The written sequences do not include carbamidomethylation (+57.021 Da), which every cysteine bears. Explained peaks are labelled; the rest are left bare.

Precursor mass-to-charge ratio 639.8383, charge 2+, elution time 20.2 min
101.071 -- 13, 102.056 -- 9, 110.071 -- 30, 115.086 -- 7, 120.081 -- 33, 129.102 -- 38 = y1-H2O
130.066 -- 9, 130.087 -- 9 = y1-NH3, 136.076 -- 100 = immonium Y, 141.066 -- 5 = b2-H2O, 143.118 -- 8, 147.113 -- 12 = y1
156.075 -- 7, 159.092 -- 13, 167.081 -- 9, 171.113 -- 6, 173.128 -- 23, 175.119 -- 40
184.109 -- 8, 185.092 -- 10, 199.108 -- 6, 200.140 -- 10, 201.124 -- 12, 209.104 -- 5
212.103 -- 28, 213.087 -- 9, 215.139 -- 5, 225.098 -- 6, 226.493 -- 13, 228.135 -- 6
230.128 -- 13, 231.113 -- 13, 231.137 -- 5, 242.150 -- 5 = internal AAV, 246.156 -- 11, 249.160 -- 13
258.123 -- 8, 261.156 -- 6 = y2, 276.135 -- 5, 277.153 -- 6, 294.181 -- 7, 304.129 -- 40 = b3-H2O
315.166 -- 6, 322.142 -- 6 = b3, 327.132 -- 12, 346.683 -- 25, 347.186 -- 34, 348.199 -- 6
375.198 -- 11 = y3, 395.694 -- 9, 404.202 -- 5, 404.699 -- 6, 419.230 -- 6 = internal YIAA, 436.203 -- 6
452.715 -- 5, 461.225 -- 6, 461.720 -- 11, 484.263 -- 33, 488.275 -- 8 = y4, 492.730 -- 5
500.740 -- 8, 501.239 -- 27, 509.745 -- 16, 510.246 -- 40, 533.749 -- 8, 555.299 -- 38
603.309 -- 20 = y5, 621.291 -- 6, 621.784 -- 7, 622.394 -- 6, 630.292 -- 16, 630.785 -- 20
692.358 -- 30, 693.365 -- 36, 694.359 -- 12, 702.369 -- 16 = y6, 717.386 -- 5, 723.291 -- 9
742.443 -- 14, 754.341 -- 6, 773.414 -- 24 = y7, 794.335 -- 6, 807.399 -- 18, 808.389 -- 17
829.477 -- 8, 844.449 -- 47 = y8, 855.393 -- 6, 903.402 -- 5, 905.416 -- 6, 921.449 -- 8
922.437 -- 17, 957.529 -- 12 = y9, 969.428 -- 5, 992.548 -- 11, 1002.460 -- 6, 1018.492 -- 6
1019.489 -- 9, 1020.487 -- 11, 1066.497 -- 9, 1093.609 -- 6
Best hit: GTYIAAVDLNNK (very high, 99%)
Chemical formula: C56H91N15O19 | Matched intensity: 26% | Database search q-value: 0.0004 | Protein match: DNA polymerase alpha-binding protein (CTF4, Q01454) | Protein's organism: Saccharomyces cerevisiae | Stretches of unproven order: G1-Y3

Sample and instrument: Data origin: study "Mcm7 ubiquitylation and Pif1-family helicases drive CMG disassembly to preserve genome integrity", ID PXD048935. Biological source: Saccharomyces cerevisiae. Experimental condition: strain: W303 background; material: cell extract immunoprecipitate; time: mid S-phase; extract: IgG immunoprecipitation, gel lane cut into 40 slices. Digestion enzyme: trypsin. For these measurements the instrument was Orbitrap Exploris 480.